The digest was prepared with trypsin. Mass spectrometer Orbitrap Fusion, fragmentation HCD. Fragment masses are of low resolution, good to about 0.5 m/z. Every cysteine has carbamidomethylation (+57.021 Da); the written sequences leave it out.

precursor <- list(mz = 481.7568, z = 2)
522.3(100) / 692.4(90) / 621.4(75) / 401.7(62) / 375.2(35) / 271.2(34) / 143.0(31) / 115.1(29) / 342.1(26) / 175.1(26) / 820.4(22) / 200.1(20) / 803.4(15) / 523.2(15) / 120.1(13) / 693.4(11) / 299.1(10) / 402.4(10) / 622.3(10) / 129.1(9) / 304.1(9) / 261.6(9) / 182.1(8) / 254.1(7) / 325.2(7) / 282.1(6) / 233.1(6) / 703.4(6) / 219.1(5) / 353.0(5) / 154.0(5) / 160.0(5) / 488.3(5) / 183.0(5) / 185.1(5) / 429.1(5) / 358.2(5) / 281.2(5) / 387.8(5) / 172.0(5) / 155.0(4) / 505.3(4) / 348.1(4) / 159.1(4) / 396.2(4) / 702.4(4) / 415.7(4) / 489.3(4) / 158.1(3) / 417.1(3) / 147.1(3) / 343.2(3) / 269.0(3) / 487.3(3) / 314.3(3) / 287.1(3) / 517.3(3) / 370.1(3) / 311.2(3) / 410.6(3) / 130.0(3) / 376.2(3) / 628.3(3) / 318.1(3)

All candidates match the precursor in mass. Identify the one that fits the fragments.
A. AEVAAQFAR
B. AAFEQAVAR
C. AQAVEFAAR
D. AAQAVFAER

Candidate D: AAQAVFAER.

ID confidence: confident
Annotated peaks: 115.1 a2+, 120.1 F immonium, 143.0 b2+, 158.1 y1-NH3+, 175.1 y1+, 254.1 b3-NH3+, 261.6 y4++, 271.2 b3+, 304.1 y2+, 311.2 y5++, 325.2 b4-NH3+, 342.1 b4+, 358.2 y3-NH3+, 375.2 y3+, 376.2 y3+ iso1, 401.7 y7-H2O++, 505.3 y4-NH3+, 522.3 y4+, 523.2 y4+ iso1, 621.4 y5+, 622.3 y5+ iso1, 692.4 y6+, 693.4 y6+ iso1, 803.4 y7-NH3+, 820.4 y7+